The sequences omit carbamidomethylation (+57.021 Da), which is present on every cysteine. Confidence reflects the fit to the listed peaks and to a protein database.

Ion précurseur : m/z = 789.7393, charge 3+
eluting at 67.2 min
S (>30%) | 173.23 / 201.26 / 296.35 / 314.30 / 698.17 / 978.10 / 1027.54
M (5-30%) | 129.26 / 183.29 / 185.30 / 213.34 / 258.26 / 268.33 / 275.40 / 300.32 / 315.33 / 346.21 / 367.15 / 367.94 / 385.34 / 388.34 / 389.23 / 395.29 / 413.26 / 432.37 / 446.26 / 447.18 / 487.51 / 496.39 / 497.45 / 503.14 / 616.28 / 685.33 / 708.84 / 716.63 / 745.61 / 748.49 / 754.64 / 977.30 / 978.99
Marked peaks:
275.40	y2 +QK
388.34	y3 +L
487.51	y4 +V
616.28	y5 +E
447.18	y11+++
698.17	y12++ +G
978.10	y17++
1027.54	y18++ +V
201.26	b2 +EA
314.30	b3 +I
413.26	b4 +V
258.26	y2-NH3
183.29	b2-H2O
296.35	b3-H2O
395.29	b4-H2O
496.39	b5-H2O
173.23	a2
385.34	a4
ID: EAIVTSEELGQ[+0.9840]DLEHVEVLQK 45%; EAIVTSEELGQDLEHVEVLQK isolated at M+1 25%; none of these 30%

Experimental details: Species listed for the study: Homo sapiens and Mus musculus. Sample details: genotype: Abca4-/-Rdh8-/- double knockout; material: retina. Cleavage enzyme: trypsin. The measurements used Orbitrap Fusion Lumos as the mass spectrometer and HCD for fragmentation. Expect fragment mass errors of up to 0.5 m/z.